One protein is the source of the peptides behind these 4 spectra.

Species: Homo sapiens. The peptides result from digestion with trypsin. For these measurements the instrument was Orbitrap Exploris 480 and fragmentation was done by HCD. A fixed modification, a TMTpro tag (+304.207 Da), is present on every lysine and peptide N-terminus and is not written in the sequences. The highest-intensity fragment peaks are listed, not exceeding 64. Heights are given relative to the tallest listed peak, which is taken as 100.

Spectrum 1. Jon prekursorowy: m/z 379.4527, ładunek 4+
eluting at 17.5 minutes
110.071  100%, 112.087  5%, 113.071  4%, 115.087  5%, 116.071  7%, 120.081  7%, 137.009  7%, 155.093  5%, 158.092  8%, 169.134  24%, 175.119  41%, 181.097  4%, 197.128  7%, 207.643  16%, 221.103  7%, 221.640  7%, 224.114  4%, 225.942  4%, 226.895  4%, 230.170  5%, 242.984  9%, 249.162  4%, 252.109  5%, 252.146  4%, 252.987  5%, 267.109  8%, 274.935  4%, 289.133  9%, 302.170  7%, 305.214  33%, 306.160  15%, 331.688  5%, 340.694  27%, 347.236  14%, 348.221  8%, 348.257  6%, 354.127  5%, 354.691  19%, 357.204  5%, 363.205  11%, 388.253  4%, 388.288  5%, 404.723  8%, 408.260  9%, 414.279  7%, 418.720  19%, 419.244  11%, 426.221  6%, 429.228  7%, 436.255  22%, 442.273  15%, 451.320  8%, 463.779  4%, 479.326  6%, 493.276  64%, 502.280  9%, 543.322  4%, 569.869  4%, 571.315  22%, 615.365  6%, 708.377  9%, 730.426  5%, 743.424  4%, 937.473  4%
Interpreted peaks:
m/z 110.071: imm. H
m/z 112.087: imm. R-NH3
m/z 158.092: y1-NH3
m/z 175.119: y1
m/z 221.640: b1++
m/z 289.133: y2-NH3
m/z 305.214: cleaved tag
m/z 306.160: y2
m/z 354.691: b3++
m/z 414.279: a1
m/z 418.720: b4++
m/z 419.244: y3
m/z 442.273: b1
m/z 502.280: y4-CH4SO
m/z 543.322: a2
m/z 571.315: b2
m/z 615.365: y5-CH4SO
m/z 708.377: b3
m/z 743.424: y6-CH4SO
Peptide call: HEHQLM[Oxidation]LMR - almost certain, 99%

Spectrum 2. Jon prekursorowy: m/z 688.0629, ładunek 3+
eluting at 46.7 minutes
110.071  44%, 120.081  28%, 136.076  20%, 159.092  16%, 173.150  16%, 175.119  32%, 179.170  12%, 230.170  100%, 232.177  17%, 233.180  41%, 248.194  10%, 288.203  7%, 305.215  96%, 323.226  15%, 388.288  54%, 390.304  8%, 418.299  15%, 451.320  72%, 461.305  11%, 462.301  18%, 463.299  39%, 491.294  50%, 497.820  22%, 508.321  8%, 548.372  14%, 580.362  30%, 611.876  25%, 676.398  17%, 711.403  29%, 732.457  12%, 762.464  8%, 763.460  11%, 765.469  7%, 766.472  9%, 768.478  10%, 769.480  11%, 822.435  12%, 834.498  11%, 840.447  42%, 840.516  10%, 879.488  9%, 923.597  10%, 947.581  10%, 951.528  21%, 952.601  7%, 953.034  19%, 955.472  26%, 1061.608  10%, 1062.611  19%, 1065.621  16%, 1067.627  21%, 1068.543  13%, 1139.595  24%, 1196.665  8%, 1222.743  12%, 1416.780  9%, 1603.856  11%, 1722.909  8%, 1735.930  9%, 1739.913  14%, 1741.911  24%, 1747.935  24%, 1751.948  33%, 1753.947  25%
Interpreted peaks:
m/z 159.092: imm. W
m/z 305.215: cleaved tag
m/z 451.320: y1
m/z 462.301: b2++
m/z 463.299: a1
m/z 491.294: b1
m/z 497.820: b3++
m/z 580.362: y2
m/z 611.876: b5++
m/z 676.398: b6++
m/z 711.403: y3
m/z 732.457: internal KALD
m/z 822.435: y4-H2O
m/z 840.447: y4
m/z 923.597: b2
m/z 955.472: y5
m/z 1139.595: y7
m/z 1222.743: b5
Peptide call: WKALDEMEK - almost certain, 99%

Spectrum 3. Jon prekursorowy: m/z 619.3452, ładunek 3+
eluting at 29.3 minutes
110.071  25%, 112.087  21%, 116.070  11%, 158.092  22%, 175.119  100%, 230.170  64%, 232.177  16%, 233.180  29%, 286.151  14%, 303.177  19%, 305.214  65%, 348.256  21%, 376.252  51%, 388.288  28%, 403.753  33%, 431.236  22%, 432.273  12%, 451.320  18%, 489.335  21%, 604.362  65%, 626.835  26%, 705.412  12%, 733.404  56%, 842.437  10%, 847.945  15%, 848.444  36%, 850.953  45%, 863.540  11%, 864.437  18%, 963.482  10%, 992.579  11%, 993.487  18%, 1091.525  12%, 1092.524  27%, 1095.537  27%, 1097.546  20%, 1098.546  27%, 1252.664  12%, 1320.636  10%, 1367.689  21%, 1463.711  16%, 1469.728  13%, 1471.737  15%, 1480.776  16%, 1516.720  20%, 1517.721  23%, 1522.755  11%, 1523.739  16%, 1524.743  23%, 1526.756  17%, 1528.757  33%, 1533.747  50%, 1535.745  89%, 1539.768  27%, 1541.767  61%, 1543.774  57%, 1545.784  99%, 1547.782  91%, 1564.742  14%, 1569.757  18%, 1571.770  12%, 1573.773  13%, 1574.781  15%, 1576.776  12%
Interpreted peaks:
m/z 112.087: imm. R-NH3
m/z 158.092: y1-NH3
m/z 175.119: y1
m/z 286.151: y2-NH3
m/z 303.177: y2
m/z 305.214: cleaved tag
m/z 348.256: a1
m/z 376.252: b1
m/z 431.236: y3
m/z 432.273: y4++
m/z 489.335: b2
m/z 604.362: b3
m/z 626.835: y7++
m/z 705.412: a4
m/z 733.404: b4
m/z 863.540: y4
m/z 864.437: b5
m/z 992.579: y5
m/z 993.487: b6
m/z 1252.664: y7
m/z 1367.689: y8
m/z 1480.776: y9
Peptide call: ALDEMEKQQR - almost certain, 99%

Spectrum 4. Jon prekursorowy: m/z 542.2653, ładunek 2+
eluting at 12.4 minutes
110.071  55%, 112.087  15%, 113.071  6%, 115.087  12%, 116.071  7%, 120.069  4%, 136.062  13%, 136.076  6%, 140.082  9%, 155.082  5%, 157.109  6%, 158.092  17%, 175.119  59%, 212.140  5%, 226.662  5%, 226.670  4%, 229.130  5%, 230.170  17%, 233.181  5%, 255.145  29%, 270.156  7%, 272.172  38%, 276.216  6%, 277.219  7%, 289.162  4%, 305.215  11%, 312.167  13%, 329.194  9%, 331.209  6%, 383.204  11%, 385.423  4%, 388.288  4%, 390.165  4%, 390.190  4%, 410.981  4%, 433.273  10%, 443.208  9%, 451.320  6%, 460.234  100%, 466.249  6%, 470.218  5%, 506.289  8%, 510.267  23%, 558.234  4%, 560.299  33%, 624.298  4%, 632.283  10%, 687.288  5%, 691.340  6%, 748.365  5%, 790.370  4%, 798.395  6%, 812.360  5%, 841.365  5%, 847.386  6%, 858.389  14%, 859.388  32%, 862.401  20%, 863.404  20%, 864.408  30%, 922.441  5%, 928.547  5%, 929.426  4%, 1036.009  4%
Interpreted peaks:
m/z 112.087: imm. R-NH3
m/z 157.109: y1-H2O
m/z 158.092: y1-NH3
m/z 175.119: y1
m/z 255.145: y2-NH3
m/z 272.172: y2
m/z 305.215: cleaved tag
m/z 312.167: y3-NH3
m/z 329.194: y3
m/z 443.208: y4-NH3
m/z 460.234: y4
m/z 510.267: parent-CH4SO++
m/z 558.234: y5-NH3
m/z 560.299: b3-CH4SO
m/z 624.298: b3
m/z 632.283: y6
m/z 691.340: b4-CH4SO
m/z 748.365: b5-CH4SO
m/z 812.360: b5
Peptide call: M[Oxidation]GDMGPR - almost certain, 99%

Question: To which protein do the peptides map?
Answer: Paraspeckle component 1 (PSPC1, Q8WXF1).

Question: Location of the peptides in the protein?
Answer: WKALDEMEK (279-287), ALDEMEKQQR (281-290), HEHQLMLMR (313-321), MGDMGPR (393-399).

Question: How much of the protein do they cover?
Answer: Coverage 5% (28/523 residues).